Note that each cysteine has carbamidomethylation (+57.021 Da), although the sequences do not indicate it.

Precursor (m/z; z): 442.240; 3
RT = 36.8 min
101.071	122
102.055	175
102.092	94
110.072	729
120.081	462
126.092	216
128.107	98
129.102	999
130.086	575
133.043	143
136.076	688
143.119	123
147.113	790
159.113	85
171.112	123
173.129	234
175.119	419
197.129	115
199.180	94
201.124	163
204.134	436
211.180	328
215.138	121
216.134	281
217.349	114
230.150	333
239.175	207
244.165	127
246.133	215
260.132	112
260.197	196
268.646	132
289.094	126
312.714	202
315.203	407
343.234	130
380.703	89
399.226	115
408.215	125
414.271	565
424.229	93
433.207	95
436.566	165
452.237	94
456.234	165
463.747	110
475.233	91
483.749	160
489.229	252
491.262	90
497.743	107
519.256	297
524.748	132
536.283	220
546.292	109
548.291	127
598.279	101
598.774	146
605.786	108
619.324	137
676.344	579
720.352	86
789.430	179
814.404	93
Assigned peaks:
147.113 → y1+ +K
260.197 → y2+ +L
548.291 → y5+ +CGA
619.324 → y6+ +A
676.344 → y7+ +G
789.430 → y8+ +L
463.747 → y9++ +H
171.112 → b1+ +(ac)-K
399.226 → b3+ +EV
536.283 → b4+ +H
268.646 → b4++
497.743 → b9++
129.102 → y1-H2O+
130.086 → y1-NH3+
519.256 → b4-NH3+
260.132 → b4-NH3++
380.703 → b7-NH3++
489.229 → b9-NH3++
524.748 → b10-NH3++
143.119 → a1+
436.566 → precursor-NH3+++
289.094 → GAC internal
102.055 → imm. E
110.072 → imm. H
133.043 → imm. C(cam)
Plausible peptides:
#1 (ac)-KEVHLGACGALK	90%
Modified residues: acetylation on the N-terminus; Chemical formula: C57H97N17O17S; Calculated monoisotopic mass: 1323.6969 Da; Backbone bonds with an ion: 9 of 11; Precursor neutral mass: 1323.698 Da

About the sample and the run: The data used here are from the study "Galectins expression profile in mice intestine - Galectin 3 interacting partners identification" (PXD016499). This one is from Mus musculus. The sample: strain: C57BL/6; material: jejunum enterocytes. The protein sample was treated with trypsin for digestion. MS/MS fragmentation: HCD.